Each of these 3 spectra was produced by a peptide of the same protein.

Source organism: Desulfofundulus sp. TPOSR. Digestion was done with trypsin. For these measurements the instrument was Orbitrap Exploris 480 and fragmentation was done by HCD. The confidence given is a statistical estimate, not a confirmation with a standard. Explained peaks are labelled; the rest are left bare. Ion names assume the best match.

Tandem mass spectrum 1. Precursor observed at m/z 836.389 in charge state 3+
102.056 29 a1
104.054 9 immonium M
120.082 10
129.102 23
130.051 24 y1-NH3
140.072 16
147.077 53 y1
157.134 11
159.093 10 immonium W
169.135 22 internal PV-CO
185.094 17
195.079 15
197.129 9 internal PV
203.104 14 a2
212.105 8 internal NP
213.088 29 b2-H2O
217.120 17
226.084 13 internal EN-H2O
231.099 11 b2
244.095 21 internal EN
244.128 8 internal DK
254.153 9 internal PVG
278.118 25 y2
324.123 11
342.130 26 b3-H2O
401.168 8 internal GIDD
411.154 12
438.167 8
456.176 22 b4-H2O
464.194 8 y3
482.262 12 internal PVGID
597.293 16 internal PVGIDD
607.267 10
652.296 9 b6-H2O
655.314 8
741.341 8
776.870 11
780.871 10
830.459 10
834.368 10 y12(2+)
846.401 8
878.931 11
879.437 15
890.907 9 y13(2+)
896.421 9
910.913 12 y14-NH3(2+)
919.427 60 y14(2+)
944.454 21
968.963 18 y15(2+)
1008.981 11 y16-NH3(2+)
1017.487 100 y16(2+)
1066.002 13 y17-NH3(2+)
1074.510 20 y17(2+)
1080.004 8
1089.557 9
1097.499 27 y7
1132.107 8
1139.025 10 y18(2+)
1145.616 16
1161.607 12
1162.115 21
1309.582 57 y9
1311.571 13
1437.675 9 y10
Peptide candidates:
1. ETENPVGIDDKPDQRYWWMQ (confident, 99%)

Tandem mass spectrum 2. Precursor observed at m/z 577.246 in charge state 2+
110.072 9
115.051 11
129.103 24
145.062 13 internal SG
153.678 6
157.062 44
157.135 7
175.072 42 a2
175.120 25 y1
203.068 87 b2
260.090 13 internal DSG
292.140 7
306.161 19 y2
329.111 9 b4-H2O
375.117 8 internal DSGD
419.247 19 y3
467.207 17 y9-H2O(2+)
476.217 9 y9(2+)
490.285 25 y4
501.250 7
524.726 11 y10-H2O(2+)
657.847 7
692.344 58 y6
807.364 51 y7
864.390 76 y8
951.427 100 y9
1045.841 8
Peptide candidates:
1. SDSGDDSAIMR (confident, 99%)

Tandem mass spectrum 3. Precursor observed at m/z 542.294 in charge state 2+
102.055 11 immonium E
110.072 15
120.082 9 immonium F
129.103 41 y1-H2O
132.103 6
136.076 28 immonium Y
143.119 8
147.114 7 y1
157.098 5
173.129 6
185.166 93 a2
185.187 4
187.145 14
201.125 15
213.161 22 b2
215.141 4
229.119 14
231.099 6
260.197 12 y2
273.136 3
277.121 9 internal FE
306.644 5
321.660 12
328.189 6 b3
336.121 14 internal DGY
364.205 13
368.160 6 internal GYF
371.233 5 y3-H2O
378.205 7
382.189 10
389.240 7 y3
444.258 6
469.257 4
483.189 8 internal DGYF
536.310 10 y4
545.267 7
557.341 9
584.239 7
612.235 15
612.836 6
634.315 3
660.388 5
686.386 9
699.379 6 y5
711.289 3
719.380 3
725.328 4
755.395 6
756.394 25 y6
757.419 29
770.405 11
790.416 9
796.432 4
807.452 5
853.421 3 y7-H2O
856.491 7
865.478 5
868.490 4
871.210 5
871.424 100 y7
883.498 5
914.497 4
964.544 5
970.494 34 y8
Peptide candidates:
1. IVDGYFEIK (confident, 99%)

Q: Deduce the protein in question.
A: DNA phosphorothioation-dependent restriction protein DptH (SAMN02745219_01086, A0A1M6E0T0, Desulfofundulus thermosubterraneus).

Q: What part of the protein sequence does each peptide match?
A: SDSGDDSAIMR (823-833), IVDGYFEIK (1146-1154), ETENPVGIDDKPDQRYWWMQ (1192-1211).

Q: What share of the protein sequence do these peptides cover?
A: 3% (40 of 1336 residues).